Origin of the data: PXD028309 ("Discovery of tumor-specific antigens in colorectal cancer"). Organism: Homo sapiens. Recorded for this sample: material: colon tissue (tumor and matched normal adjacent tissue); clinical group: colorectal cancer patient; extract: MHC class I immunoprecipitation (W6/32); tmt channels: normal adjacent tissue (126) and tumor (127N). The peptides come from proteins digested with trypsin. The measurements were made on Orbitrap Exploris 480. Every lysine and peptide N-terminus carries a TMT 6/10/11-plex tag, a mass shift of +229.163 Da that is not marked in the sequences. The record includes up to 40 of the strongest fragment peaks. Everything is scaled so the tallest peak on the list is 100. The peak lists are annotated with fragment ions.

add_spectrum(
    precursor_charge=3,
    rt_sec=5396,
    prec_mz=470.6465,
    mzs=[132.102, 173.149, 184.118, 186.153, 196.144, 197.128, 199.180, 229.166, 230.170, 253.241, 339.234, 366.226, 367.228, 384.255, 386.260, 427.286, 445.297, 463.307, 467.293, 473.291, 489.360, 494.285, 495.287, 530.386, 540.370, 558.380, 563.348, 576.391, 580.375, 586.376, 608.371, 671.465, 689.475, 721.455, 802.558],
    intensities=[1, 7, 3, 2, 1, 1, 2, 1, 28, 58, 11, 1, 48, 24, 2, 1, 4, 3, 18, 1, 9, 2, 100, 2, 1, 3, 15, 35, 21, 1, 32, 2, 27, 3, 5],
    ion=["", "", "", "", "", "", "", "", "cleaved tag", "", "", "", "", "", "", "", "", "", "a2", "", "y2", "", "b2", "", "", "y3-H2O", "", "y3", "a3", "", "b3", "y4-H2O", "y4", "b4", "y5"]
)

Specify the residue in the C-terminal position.
K = lysine.

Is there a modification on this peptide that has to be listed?
No, nothing to report.

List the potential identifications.
QHILISIK
Conf.: 98%

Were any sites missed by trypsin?
Missed cleavages: none.

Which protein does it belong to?
Phosphatidylinositol 3,4,5-trisphosphate 5-phosphatase 1 (INPP5D, Q92835), residues 800 to 807.